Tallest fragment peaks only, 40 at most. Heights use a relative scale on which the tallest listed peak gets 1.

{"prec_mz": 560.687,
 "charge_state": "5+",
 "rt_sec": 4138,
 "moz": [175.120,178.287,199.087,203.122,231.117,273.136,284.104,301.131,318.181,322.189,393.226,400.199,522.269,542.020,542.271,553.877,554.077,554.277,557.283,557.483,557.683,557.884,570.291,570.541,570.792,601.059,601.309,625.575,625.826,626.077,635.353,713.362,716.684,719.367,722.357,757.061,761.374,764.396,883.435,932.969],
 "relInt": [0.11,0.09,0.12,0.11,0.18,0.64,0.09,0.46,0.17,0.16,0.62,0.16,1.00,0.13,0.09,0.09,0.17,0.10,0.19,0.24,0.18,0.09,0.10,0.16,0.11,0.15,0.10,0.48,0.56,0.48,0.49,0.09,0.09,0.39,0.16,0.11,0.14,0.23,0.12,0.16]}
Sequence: NWVMIPHVTHFDKTDITELEAFR (confidence 0.90)
Formula: C128H191N33O36S; Theoretical neutral mass: 2798.3850 Da; Intensity explained: 62%; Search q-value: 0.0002; Protein match: Dihydrolipoyllysine-residue acetyltransferase component of pyruvate dehydrogenase complex (aceF, P06959); Protein positions: 419-441; Precursor neutral mass: 2798.399 Da; Residues the ladder does not order: N1-W2, I5-F11, D12-T17
Annotation: y1 at 175.120; y2 at 322.189; y3 at 393.226; y4 at 522.269; y5 at 635.353; y5++ at 318.181; y6 at 764.396; y12++ at 719.367; y19+++ at 757.061; b2 at 301.131; b3 at 400.199; b18+++ at 722.357; b2-NH3 at 284.104; a2 at 273.136; precursor-NH3^5 at 557.283; int. VM-CO at 203.122; int. VM at 231.117; precursor-NH3^5 M+1 at 557.483; precursor-NH3^5 M+2 at 557.683; precursor-NH3^5 M+3 at 557.884

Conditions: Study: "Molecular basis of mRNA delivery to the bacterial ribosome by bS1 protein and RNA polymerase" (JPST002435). The biological material was derived from Escherichia coli. Conditions of this sample: fraction: peptide SEC fraction 8. Proteolysis was carried out with trypsin. The measurements used Orbitrap Fusion Lumos as the mass spectrometer and HCD for fragmentation.